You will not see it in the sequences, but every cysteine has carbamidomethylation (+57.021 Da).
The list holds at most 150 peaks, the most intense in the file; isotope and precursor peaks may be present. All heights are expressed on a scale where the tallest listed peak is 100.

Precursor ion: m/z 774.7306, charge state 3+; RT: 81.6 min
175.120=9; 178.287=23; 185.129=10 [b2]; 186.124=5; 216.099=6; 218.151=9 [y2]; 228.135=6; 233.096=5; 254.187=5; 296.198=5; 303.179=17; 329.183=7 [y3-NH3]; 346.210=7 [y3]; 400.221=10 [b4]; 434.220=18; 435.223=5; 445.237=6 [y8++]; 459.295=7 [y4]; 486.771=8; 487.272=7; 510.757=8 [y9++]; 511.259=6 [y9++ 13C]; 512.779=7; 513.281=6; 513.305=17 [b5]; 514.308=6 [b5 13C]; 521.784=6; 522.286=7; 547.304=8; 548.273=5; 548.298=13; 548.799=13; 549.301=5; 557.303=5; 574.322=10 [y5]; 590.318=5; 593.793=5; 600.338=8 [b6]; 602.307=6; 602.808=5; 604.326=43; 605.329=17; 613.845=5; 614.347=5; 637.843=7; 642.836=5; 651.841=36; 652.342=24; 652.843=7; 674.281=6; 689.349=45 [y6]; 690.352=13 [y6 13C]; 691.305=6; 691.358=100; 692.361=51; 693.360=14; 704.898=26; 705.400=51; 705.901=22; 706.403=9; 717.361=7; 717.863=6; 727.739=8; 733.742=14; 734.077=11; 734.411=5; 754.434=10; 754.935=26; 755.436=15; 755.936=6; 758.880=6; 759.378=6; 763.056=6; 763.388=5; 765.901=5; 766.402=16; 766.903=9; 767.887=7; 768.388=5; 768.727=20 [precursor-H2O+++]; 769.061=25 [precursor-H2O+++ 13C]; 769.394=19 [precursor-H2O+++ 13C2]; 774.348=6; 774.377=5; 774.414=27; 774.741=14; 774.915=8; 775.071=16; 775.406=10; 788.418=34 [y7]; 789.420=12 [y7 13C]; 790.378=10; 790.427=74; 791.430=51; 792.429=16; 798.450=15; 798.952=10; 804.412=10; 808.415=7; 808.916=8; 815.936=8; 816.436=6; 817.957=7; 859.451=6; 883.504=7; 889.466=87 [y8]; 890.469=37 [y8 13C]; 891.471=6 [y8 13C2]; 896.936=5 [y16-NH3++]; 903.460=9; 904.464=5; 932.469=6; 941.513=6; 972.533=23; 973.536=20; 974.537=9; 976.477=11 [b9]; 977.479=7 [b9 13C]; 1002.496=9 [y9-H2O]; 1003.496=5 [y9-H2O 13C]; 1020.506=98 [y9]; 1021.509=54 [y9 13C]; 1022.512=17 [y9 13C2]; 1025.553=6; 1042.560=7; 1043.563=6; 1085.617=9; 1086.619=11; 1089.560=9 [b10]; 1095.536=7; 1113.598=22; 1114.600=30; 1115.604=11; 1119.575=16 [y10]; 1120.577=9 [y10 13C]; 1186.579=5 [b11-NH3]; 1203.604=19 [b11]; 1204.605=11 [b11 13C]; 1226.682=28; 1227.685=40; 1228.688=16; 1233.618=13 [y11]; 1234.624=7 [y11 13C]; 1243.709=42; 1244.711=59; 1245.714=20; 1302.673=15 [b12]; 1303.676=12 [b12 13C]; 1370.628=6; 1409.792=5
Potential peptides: {"LASQLSGW[+3.9949]ELNVMTVDDLQAK": "75%"}
Precursor neutral mass: 2321.170 Da

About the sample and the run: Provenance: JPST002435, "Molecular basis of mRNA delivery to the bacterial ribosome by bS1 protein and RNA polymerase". The analysed material came from Escherichia coli. Sample details: fraction: peptide SEC fraction 8. The peptides come from proteins digested with trypsin. Recorded with HCD fragmentation (instrument: Orbitrap Fusion Lumos).